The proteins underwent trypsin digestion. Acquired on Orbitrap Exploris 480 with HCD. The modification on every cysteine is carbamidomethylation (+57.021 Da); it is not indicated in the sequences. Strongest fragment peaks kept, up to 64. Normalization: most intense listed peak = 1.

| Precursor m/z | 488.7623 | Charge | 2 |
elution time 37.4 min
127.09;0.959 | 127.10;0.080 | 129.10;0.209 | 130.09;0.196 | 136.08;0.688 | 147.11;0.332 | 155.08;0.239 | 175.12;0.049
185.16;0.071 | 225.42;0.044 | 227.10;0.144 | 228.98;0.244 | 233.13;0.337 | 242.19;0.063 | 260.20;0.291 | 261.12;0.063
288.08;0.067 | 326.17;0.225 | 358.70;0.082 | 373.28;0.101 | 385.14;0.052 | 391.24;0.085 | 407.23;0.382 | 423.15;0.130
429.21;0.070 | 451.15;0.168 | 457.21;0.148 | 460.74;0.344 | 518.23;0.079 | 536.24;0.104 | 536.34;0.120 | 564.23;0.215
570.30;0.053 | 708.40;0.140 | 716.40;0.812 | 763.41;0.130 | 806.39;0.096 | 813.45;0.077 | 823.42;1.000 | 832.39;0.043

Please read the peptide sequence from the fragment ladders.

The precursor at m/z 488.7623, charge 2+, has a neutral mass of 975.510 Da.

In the y series, reading runs from the C-terminus and begins at water plus a proton (19.018):
y1 147.11: +128.09 = K
y2 260.20: +113.09 = L/I
y3 391.24: +131.04 = M
y ion 716.40: +325.16 = a stretch of undetermined residues
y ion 813.45: +97.05 = P
Last y ion to whole peptide (MH+): 163.07 = Y

Reading, N- to C-terminus: YP(325.16 Da)MLK (unresolved stretches are given as masses). L = Leu or Ile.

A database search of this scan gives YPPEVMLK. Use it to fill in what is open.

Gap 325.16 -> PEV (325.164)
The whole peptide comes to 975.510 Da, against 975.510 measured.

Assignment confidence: fairly high, 95%
Fragment assignments: 716.40 -> y(6)+, 136.08 -> Y immonium, 407.23 -> y(7)++, 233.13 -> a(2)+, 147.11 -> y(1)+, 260.20 -> y(2)+, 326.17 -> int(PEV), 129.10 -> y(1)-H2O+, 130.09 -> y(1)-NH3+, 457.21 -> int(PEVM), 391.24 -> y(3)+, 358.70 -> y(6)++, 813.45 -> y(7)+, 242.19 -> y(2)-H2O+, 261.12 -> b(2)+, 570.30 -> int(PEVML)